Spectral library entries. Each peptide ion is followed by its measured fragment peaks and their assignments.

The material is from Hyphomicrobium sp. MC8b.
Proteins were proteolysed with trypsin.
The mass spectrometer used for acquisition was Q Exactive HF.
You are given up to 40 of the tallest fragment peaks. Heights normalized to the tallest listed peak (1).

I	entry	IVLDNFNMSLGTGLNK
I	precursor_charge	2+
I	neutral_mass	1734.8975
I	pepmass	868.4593
mz	Relative	Ion
185.165	1.000	a2
213.160	0.622	b2
589.331	0.434	y6
261.155	0.304	y2
789.444	0.304	y8
129.102	0.302	y1-H2O
1034.525	0.290	y10
431.261	0.208	y4
702.415	0.179	y7
920.482	0.150	y9
226.119	0.147
343.160	0.142	internal-LDN
120.080	0.137	imm F
1181.593	0.128	y11
1410.662	0.127	y13
229.118	0.126	internal-LD
532.307	0.116	y5
1523.744	0.114	y14
230.077	0.109	internal-DN
201.123	0.102	internal-SL
143.081	0.102
183.113	0.101	internal-SL-H2O
262.118	0.101	internal-NF
159.091	0.094
244.129	0.091	y2-NH3
1017.497	0.088	y10-NH3
169.133	0.086
245.128	0.082
130.086	0.079	y1-NH3
490.233	0.076
1295.630	0.072	y12
571.318	0.045	y6-H2O
328.189	0.045	internal-VLD
772.421	0.044	y8-NH3
506.240	0.044
147.113	0.042	y1
787.322	0.040
175.118	0.040
155.082	0.040
1098.581	0.035
Match probability: 99%

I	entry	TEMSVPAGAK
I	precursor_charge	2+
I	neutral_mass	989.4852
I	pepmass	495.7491
mz	Relative	Ion
443.261	1.000	y5
203.102	0.867	a2
129.102	0.593	y1-H2O
231.097	0.517	b2
86.097	0.461
70.066	0.389	imm P
275.171	0.294	y3
72.081	0.286	imm V
140.070	0.271
297.155	0.265	internal-PAGA
175.119	0.254
84.081	0.214	imm K-NH3
173.092	0.212
74.061	0.211	a1
147.112	0.203	y1
201.087	0.185
168.065	0.178
319.689	0.170
760.403	0.161	y8
102.055	0.159	imm E
104.053	0.145	imm M
185.091	0.144
629.368	0.138	y7
226.119	0.129	internal-PAG
269.160	0.127
130.086	0.113	y1-NH3
253.165	0.107
542.329	0.101	y6
84.045	0.099	imm E-H2O
169.097	0.094	internal-PA
346.209	0.086	y4
213.009	0.081
101.071	0.079
534.268	0.076
315.165	0.071
425.250	0.067
112.087	0.066
361.245	0.038
200.139	0.038	y2-H2O
283.699	0.037
Match probability: 99%

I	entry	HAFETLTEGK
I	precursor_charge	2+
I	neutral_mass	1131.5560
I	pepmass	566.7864
mz	Relative	Ion
110.072	1.000	imm H
209.103	0.596	b2
181.108	0.385	a2
129.102	0.363	y1-H2O
204.134	0.350	y2
338.161	0.178	b3-H2O
84.081	0.169	imm K-NH3
434.227	0.168	y4
187.091	0.145
315.165	0.145	y3-H2O
235.093	0.124
147.113	0.112	y1
130.087	0.110	y1-NH3
86.097	0.107	imm L/I
588.277	0.096
136.088	0.095
186.125	0.088	y2-H2O
446.274	0.077
333.178	0.077	y3
104.054	0.075
175.120	0.070
376.194	0.069
586.260	0.069	b5
378.168	0.069	internal-FET
231.099	0.064	internal-ET
263.089	0.041
781.395	0.040
782.388	0.039	b7-H2O
277.120	0.036	internal-FE
360.157	0.035	internal-FET-H2O
133.044	0.035
356.172	0.035	b3
213.886	0.034
431.197	0.034
924.472	0.033	y8
164.083	0.033
213.864	0.031
561.302	0.030
213.088	0.030	internal-ET-H2O
142.069	0.030
Match probability: 99%

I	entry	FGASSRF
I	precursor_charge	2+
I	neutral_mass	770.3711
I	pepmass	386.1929
mz	Relative	Ion
120.081	1.000	imm F
624.310	0.137	y6
477.241	0.107
205.097	0.100	b2
177.102	0.078	a2
420.220	0.060
567.289	0.057	y5
496.251	0.043	y4
227.114	0.033
349.183	0.029
70.066	0.028
175.119	0.021
314.146	0.019
86.097	0.018
112.088	0.016	imm R-NH3
213.720	0.012
409.217	0.012	y3
129.066	0.012	internal-GA
115.087	0.012
Match probability: 99%

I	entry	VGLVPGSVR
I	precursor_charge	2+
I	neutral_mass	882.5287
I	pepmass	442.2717
mz	Relative	Ion
86.097	1.000	imm L/I
515.293	0.971	y5
270.181	0.377	b3
72.081	0.356	imm V
175.119	0.152	y1
258.150	0.136	y5++
157.097	0.132	b2
225.159	0.119
185.164	0.102
70.066	0.101	imm P
498.269	0.097	y5-NH3
614.365	0.087	y6
242.114	0.064	internal-PGS
784.473	0.062	y8
418.239	0.062	y4
129.102	0.061	a2
341.181	0.046	internal-VPGS
341.255	0.043
313.187	0.040
242.185	0.036	a3
323.170	0.035
455.261	0.020
211.144	0.020
155.081	0.017	internal-PG
295.177	0.016
171.113	0.016	internal-GL
361.217	0.016	y3
497.280	0.016	y5-H2O
257.161	0.016	y2-NH3
401.210	0.013	y4-NH3
224.101	0.013	internal-PGS-H2O
596.343	0.012	y6-H2O
303.213	0.012
727.449	0.012	y7
Match probability: 99%

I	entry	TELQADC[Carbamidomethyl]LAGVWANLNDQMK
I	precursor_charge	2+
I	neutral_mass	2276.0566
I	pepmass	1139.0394
mz	Relative	Ion
1119.528	1.000	y9
231.098	0.660	b2
1275.609	0.637	y11
1346.654	0.580	y12
933.447	0.558	y8
862.413	0.436	y7
635.283	0.393	y5
242.150	0.336	internal-LQ
748.363	0.291	y6
251.151	0.243
203.103	0.215	a2
364.231	0.201
521.237	0.184	y4
1218.586	0.176	y10
1619.745	0.155	y14
344.182	0.155	b3
315.130	0.154	internal-QAD
1806.821	0.153	y16 isotope
406.211	0.147	y3
1734.770	0.139	y15
660.314	0.138
845.379	0.136	y7-NH3
1415.596	0.125
1300.582	0.121
389.183	0.119	y3-NH3
388.202	0.114	y3-H2O
1459.710	0.108
1102.501	0.105	y9-NH3
1805.831	0.105	y16
361.207	0.104
1744.751	0.103
472.241	0.101	b4
225.123	0.064
1672.720	0.060
1258.585	0.059	y11-NH3
200.103	0.058	internal-QA
717.332	0.057
353.181	0.055
313.186	0.053	internal-LQA
159.092	0.053	imm W
Match probability: 99%